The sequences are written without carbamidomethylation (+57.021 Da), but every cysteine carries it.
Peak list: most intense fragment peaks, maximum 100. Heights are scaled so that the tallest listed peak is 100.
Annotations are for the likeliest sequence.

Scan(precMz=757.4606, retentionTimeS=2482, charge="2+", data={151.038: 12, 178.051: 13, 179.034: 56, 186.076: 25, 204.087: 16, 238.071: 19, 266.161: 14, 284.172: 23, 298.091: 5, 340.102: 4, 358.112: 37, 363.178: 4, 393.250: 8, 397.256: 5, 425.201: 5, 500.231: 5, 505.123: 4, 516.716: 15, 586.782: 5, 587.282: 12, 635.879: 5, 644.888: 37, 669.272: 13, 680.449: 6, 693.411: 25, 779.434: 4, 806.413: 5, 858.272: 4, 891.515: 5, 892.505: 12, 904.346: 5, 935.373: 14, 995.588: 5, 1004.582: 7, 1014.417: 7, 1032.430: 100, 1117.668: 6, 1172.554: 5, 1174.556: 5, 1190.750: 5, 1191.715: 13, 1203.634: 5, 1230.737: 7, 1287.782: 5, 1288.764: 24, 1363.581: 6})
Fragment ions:
mz,ion
266.161,y(2)-H2O
284.172,y(2)
393.250,int PPVV
397.256,y(3)
635.879,y(12)-H2O++
644.888,y(12)++
680.449,y(6)
693.411,y(13)++
995.588,y(9)
1004.582,b(10)
1117.668,b(11)
1191.715,y(11)
1230.737,b(12)
1288.764,y(12)
Possible identities: {"KPPPVVTN[+0.9840]AVIIHK": "95%"}
PTMs: deamidation on N8
Theoretical neutral mass: 1512.9028 Da
Matched intensity: 30%
Bonds covered: 8 of 13
Source protein: Complement factor H-like (LOC106598656, A0ABM3EHC4)
Neutral mass: 1512.907 Da
Stretches of unproven order: P4-V5, V6-N8, A9-V10, H13-K14

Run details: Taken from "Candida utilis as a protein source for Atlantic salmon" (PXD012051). organism=Salmo salar. Conditions of this sample: material: blood plasma. Protease used: trypsin. Mass spectrometer used: Q Exactive.